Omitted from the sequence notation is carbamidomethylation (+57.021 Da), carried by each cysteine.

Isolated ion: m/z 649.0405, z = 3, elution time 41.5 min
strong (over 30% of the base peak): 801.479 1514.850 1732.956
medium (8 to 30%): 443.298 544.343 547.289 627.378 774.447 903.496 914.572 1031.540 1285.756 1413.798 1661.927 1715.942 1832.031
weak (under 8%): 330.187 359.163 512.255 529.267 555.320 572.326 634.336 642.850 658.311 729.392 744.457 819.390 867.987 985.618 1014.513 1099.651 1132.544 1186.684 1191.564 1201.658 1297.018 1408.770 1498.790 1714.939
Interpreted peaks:
443.298,y4
544.343,y5
744.457,y7
801.479,y8
914.572,y9
985.618,y10
1014.513,b10-NH3
1031.540,b10
1099.651,y11
1186.684,y12
1201.658,b12
1285.756,y13
1413.798,y14
1514.850,y15
1661.927,y16
1714.939,y17-H2O
1715.942,y17-NH3
1732.956,y17
1832.031,y18
Putative IDs:
1. LVAFTQVSNALGTVTPAKK (confidence 99%)
PTMs: none | Cleavages seen: 14 of 18 | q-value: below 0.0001 | Neutral mass: 1944.100 Da

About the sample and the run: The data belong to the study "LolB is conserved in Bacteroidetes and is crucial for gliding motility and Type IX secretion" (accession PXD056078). Organism: Flavobacterium johnsoniae. For digestion, trypsin was used. The peptides were measured on timsTOF Pro.